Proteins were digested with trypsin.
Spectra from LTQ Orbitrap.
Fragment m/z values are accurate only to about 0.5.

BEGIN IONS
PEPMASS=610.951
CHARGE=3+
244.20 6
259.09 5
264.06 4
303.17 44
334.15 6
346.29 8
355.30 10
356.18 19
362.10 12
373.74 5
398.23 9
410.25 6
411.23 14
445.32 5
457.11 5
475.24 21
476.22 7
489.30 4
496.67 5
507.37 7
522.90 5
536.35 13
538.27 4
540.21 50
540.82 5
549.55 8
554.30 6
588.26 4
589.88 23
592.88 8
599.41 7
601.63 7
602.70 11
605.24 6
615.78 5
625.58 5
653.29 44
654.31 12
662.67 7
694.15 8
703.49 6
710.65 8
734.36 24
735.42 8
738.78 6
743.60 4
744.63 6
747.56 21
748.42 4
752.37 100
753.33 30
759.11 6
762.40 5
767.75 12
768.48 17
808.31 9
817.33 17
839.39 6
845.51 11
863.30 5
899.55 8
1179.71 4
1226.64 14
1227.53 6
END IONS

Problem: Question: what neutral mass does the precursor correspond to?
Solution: Multiplying (m/z − 1.00728) by 3 gives a neutral mass of 1829.831 Da.

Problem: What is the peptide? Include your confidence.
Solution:
* VVEPEVVSEEEPPS[Phospho]PK 0.99

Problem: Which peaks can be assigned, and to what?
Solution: y2 (244.20), y5++ (303.17), y4-H3PO4 (410.25), y3 (411.23), y8++ (496.67), y5-H3PO4 (507.37), b5-H2O (536.35), y9++ (540.21), b5 (554.30), y5-NH3 (588.26), y10++ (589.88), b6 or b12-H2O++ (653.29), y13-H3PO4++ (703.49), y6 (734.36), y6 isotope (735.42), y13++ or b7 (752.37), y14++ or y15-H3PO4++ (817.33), b8 (839.39), y7 (863.30), y11-H3PO4 (1179.71), b11 (1226.64), b11 isotope (1227.53)

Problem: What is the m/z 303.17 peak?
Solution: m/z 303.17 represents y5++, namely the last 5 residues (PPSPK), charge 2+.

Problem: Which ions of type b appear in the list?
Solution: b5, b8 and b11.

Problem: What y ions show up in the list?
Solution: y2, y3, y5, y6, y7, y8, y9 and y10.